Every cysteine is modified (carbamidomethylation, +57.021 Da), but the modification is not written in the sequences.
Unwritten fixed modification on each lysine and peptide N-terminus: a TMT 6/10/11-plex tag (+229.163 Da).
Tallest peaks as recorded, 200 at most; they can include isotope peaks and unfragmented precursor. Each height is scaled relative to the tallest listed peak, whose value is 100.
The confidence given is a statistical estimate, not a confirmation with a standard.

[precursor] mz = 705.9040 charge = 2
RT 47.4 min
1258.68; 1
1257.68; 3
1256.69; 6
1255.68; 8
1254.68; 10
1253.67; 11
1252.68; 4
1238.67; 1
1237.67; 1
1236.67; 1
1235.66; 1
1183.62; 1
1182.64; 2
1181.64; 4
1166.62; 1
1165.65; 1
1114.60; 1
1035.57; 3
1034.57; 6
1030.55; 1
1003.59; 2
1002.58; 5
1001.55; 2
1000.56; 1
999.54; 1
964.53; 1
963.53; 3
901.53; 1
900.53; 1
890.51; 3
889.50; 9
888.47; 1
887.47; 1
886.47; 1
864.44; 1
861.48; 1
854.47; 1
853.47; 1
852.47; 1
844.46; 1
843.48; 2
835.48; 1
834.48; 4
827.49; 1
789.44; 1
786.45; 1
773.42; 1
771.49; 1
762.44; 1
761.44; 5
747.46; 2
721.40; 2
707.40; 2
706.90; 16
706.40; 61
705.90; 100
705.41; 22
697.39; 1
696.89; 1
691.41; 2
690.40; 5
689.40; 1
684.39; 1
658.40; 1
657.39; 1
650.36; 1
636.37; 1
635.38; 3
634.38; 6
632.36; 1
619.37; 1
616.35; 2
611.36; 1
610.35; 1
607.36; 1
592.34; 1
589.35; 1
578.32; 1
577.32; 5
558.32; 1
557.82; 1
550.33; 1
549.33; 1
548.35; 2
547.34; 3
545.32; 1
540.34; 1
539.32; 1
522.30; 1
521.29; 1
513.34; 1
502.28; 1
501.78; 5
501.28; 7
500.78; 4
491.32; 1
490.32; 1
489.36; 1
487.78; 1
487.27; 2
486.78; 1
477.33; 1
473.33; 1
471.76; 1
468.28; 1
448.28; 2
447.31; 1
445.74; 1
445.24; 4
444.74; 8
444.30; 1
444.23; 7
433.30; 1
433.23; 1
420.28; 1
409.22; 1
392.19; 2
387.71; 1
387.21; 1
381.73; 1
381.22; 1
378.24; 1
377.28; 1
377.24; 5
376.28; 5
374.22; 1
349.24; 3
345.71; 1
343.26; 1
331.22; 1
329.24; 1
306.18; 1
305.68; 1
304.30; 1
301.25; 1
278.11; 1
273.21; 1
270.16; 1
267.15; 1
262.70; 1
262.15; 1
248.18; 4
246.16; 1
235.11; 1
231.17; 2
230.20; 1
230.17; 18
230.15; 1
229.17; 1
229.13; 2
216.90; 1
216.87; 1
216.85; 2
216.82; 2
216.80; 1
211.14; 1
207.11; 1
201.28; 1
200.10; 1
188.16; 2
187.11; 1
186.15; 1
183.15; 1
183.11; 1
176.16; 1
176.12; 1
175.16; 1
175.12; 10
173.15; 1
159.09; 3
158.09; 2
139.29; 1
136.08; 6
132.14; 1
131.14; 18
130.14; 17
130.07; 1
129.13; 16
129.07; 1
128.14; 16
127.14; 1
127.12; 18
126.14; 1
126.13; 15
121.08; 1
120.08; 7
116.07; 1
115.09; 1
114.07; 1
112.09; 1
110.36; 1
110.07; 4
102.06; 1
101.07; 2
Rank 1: FAELAQIYAR
Confidence: secure
Precursor mass error: +4.6 ppm
Share of listed intensity explained: 62%
Backbone bonds with an ion: 9 of 9
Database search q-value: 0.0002
Organism: Rattus norvegicus
Order taken from the database: none
Fragment ions: 175.12 -> y1 +R, 246.16 -> y2 +A, 409.22 -> y3 +Y, 522.30 -> y4 +I, 650.36 -> y5 +Q, 721.40 -> y6 +A, 834.48 -> y7 +L, 963.53 -> y8 +E, 1034.57 -> y9 +A, 377.24 -> b1 +F, 448.28 -> b2 +A, 577.32 -> b3 +E, 690.40 -> b4 +L, 761.44 -> b5 +A, 889.50 -> b6 +Q, 1002.58 -> b7 +I, 1165.65 -> b8 +Y, 1236.67 -> b9 +A, 158.09 -> y1-NH3, 229.13 -> y2-NH3, 392.19 -> y3-NH3, 349.24 -> a1, 420.28 -> a2, 549.33 -> a3, 696.89 -> parent-H2O++, 697.39 -> parent-NH3++, 705.90 -> parent++, 101.07 -> Q immonium, 102.06 -> E immonium, 112.09 -> R-NH3 immonium, 120.08 -> F immonium, 136.08 -> Y immonium, 230.17 -> whole tag, 126.13 -> reporter ion, 127.12 -> reporter ion, 127.14 -> reporter ion, 128.14 -> reporter ion, 129.13 -> reporter ion, 130.14 -> reporter ion, 131.14 -> reporter ion, 121.08 -> F immonium isotope, 132.14 -> reporter ion isotope, 176.12 -> y1 isotope, 231.17 -> whole tag isotope, 378.24 -> b1 isotope, 578.32 -> b3 isotope, 691.41 -> b4 isotope, 706.40 -> parent++ isotope, 762.44 -> b5 isotope, 835.48 -> y7 isotope, 890.51 -> b6 isotope, 964.53 -> y8 isotope, 1003.59 -> b7 isotope, 1035.57 -> y9 isotope, 1237.67 -> b9 isotope, 1238.67 -> b9 2nd isotope
Apparently also in the isolation window: THAAYNLLFFASGGGK (3+), giving 376.28 -> y1, 433.30 -> y2, 468.28 -> b2, 490.32 -> y3, 547.34 -> y4, 610.35 -> b4, 634.38 -> y5, 705.41 -> y6, 773.42 -> b5

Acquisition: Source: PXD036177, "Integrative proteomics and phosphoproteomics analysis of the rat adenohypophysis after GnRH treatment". Sample species: Rattus norvegicus. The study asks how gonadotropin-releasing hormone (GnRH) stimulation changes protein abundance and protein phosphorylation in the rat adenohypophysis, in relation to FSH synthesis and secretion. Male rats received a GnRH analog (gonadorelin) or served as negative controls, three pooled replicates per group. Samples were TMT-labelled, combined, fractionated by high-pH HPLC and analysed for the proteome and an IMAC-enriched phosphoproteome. Conditions of this sample: material: adenohypophysis; multiplexed conditions: negative control and GnRH (gonadorelin) treated. Protease for the digest: trypsin. Acquisition: HCD on Q Exactive HF.